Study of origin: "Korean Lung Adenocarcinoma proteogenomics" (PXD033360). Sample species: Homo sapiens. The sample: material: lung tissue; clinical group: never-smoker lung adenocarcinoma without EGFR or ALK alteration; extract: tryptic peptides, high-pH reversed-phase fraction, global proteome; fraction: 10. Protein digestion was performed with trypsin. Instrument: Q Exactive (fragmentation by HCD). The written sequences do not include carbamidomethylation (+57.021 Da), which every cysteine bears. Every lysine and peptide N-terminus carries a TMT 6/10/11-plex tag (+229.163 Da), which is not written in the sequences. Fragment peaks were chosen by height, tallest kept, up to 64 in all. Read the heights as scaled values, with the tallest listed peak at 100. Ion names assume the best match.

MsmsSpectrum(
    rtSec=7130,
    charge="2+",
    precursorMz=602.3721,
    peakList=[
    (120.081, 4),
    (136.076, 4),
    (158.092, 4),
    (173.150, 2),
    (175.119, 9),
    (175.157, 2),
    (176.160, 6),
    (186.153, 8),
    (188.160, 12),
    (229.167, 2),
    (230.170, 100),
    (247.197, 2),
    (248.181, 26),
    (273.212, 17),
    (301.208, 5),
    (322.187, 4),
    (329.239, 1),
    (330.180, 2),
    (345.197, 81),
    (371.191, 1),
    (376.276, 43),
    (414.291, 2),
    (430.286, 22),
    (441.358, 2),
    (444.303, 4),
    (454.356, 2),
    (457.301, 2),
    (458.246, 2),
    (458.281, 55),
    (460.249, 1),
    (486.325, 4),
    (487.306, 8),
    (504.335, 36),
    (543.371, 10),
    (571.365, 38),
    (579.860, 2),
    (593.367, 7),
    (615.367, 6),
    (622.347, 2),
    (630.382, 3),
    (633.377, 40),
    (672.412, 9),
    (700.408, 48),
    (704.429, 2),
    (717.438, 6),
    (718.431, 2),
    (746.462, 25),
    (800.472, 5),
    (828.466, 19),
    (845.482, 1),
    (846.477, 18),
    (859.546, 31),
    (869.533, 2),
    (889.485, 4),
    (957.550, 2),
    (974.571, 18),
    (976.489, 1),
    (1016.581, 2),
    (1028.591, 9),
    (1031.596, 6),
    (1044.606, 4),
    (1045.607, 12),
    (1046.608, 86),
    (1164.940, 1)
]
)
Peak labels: y1+ at 376.276 | y3+ at 504.335 | y4+ at 633.377 | y5+ at 746.462 | y6+ at 859.546 | b1+ at 345.197 | b2+ at 458.281 | b3+ at 571.365 | b4+ at 700.408 | b6+ at 828.466 | y3-H2O+ at 486.325 | y3-NH3+ at 487.306 | y4-H2O+ at 615.367 | a2+ at 430.286 | a3+ at 543.371 | a4+ at 672.412 | a6+ at 800.472 | p-H2O++ at 593.367 | int. LEAG at 371.191 | tag ion at 230.170
Sequences that fit:
* N(deam)LLEAGK: 95%
* N(deam)ILEAGK: 5%
Mods: deamidation on N1
Share of listed intensity explained: 66%
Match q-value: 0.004
Neutral mass: 1202.730 Da